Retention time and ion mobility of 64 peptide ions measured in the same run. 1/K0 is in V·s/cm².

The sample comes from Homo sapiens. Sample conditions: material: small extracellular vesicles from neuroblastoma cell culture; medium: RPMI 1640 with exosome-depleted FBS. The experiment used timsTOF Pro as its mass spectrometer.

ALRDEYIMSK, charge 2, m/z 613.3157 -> 1/K0 0.937, RT 17.6 min
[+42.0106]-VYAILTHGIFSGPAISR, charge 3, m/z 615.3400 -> 1/K0 0.924, RT 52.6 min
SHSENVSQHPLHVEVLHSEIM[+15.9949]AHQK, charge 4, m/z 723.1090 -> 1/K0 0.921, RT 16.5 min
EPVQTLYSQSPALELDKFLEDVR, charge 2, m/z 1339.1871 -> 1/K0 1.358, RT 55.1 min
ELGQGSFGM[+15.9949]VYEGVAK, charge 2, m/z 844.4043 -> 1/K0 1.084, RT 32.0 min
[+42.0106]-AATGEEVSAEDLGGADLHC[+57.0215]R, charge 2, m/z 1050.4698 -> 1/K0 1.233, RT 25.5 min
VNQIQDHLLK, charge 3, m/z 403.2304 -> 1/K0 0.704, RT 18.4 min
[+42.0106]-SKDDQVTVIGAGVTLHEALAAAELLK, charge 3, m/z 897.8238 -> 1/K0 1.138, RT 55.5 min
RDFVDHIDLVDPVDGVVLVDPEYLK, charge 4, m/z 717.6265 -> 1/K0 1.001, RT 52.5 min
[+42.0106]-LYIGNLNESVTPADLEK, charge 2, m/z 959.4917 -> 1/K0 1.138, RT 47.8 min
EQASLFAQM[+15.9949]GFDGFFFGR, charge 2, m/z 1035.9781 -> 1/K0 1.180, RT 55.0 min
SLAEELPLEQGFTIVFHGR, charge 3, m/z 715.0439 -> 1/K0 0.971, RT 52.9 min
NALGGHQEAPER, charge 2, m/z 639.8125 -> 1/K0 0.931, RT 9.4 min
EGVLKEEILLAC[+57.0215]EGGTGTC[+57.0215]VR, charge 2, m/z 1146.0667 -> 1/K0 1.241, RT 34.8 min
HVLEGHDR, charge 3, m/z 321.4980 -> 1/K0 0.676, RT 11.7 min
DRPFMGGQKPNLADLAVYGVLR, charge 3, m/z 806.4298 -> 1/K0 0.967, RT 44.1 min
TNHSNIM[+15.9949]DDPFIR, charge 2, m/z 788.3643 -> 1/K0 1.030, RT 22.5 min
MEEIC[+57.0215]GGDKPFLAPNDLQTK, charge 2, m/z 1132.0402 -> 1/K0 1.237, RT 31.6 min
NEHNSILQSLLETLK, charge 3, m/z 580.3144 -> 1/K0 0.841, RT 51.9 min
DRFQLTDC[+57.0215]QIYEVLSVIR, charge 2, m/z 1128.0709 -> 1/K0 1.245, RT 55.4 min
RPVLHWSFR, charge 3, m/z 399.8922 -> 1/K0 0.777, RT 22.6 min
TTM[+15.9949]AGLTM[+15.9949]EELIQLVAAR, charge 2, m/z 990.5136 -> 1/K0 1.171, RT 47.3 min
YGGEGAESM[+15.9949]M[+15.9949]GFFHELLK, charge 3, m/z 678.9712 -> 1/K0 0.913, RT 36.8 min
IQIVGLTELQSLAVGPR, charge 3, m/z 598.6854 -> 1/K0 0.868, RT 52.8 min
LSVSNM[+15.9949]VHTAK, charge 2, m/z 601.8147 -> 1/K0 0.962, RT 10.9 min
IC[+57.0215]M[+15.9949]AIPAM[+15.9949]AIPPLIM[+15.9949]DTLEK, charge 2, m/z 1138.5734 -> 1/K0 1.259, RT 50.9 min
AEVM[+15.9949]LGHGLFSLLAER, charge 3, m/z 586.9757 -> 1/K0 0.820, RT 45.9 min
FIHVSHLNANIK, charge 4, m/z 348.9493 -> 1/K0 0.733, RT 19.3 min
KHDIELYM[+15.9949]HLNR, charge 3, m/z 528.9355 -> 1/K0 0.810, RT 14.2 min
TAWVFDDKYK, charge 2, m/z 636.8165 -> 1/K0 0.977, RT 26.2 min
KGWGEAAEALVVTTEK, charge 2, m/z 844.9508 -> 1/K0 1.078, RT 33.4 min
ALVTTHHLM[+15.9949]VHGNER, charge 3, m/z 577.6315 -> 1/K0 0.853, RT 10.4 min
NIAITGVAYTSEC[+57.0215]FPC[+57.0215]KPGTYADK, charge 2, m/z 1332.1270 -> 1/K0 1.388, RT 34.4 min
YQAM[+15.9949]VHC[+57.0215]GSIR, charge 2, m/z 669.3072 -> 1/K0 0.953, RT 11.1 min
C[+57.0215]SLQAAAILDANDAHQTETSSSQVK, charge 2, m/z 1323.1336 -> 1/K0 1.398, RT 28.0 min
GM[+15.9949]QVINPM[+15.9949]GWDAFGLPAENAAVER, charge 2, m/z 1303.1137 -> 1/K0 1.306, RT 46.4 min
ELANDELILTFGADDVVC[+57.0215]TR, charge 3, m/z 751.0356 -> 1/K0 1.016, RT 50.3 min
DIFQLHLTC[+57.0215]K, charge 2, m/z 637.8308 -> 1/K0 0.957, RT 34.7 min
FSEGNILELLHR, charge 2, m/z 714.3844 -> 1/K0 1.048, RT 42.5 min
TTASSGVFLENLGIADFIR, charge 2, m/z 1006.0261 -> 1/K0 1.170, RT 57.0 min
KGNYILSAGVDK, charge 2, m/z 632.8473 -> 1/K0 0.939, RT 18.1 min
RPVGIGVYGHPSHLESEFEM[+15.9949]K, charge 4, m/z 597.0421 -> 1/K0 0.893, RT 23.8 min
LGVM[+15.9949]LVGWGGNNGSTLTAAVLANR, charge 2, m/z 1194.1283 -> 1/K0 1.281, RT 49.8 min
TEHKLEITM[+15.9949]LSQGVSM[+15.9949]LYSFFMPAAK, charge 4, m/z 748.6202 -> 1/K0 0.979, RT 55.0 min
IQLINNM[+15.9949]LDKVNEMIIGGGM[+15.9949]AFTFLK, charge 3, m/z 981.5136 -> 1/K0 1.219, RT 56.0 min
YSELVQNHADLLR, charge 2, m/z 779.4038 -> 1/K0 1.063, RT 25.3 min
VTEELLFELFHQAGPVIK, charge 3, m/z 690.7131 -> 1/K0 0.946, RT 53.4 min
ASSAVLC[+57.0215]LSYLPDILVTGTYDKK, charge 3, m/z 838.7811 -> 1/K0 1.051, RT 53.9 min
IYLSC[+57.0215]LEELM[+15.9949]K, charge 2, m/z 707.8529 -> 1/K0 1.003, RT 38.4 min
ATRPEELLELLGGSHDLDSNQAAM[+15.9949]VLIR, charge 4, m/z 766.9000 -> 1/K0 1.031, RT 48.4 min
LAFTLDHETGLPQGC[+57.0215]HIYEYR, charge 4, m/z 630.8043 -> 1/K0 0.936, RT 34.5 min
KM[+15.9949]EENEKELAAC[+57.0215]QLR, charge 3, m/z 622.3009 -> 1/K0 0.865, RT 12.8 min
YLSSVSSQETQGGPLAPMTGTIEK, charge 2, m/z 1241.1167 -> 1/K0 1.262, RT 36.0 min
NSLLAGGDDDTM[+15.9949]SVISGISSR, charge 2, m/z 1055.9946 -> 1/K0 1.186, RT 37.2 min
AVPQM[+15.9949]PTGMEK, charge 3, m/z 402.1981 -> 1/K0 0.732, RT 14.8 min
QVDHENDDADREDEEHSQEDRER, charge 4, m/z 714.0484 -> 1/K0 0.900, RT 7.8 min
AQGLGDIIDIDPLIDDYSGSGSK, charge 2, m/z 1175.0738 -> 1/K0 1.249, RT 55.5 min
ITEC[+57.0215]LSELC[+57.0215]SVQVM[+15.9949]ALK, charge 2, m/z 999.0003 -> 1/K0 1.167, RT 39.9 min
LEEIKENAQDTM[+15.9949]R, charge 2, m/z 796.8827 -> 1/K0 1.045, RT 11.6 min
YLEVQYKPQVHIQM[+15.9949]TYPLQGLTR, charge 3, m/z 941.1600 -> 1/K0 1.034, RT 36.4 min
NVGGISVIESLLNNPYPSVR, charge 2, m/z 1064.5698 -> 1/K0 1.200, RT 55.8 min
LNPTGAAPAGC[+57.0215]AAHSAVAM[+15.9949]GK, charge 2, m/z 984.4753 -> 1/K0 1.251, RT 15.8 min
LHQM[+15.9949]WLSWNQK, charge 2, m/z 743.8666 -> 1/K0 1.008, RT 27.0 min
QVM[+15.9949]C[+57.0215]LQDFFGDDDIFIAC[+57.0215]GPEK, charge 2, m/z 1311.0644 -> 1/K0 1.323, RT 53.1 min